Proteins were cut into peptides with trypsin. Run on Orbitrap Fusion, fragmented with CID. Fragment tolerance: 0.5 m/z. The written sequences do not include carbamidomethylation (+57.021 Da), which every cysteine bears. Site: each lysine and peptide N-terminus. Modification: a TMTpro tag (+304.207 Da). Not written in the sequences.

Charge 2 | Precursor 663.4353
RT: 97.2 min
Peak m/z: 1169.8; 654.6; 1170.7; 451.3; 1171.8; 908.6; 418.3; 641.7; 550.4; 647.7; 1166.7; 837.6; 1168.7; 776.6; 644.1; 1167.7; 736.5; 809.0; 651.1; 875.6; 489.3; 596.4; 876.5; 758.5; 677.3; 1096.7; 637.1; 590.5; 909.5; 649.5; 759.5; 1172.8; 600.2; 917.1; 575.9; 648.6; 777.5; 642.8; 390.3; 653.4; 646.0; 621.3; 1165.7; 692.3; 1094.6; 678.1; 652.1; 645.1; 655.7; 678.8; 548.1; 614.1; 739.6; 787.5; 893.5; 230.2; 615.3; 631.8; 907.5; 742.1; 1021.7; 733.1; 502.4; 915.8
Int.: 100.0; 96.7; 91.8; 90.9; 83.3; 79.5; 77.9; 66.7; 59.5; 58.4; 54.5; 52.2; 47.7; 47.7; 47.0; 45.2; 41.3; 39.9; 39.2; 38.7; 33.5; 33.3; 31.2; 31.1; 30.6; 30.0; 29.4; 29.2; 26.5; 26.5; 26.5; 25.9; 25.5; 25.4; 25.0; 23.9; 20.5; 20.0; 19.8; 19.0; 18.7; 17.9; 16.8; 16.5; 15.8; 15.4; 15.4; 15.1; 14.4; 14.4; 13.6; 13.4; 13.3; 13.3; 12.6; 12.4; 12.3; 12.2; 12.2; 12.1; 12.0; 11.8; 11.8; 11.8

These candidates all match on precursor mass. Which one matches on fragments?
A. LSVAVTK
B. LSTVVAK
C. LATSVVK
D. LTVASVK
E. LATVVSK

C - LATSVVK. Series b and y, matched ions: 5 for A, 5 for B, 12 for C, 7 for D and 9 for E.

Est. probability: 99%
Interpreted peaks:
y1: 451.3
y2: 550.4
y3: 649.5
y4: 736.5
y5: 837.6
y6: 908.6
b1: 418.3
b2: 489.3
b3: 590.5
b4: 677.3
b5: 776.6
b6: 875.6
a1: 390.3
precursor-18^2: 654.6
b4+i: 678.1
b5+i: 777.5
y6+i: 909.5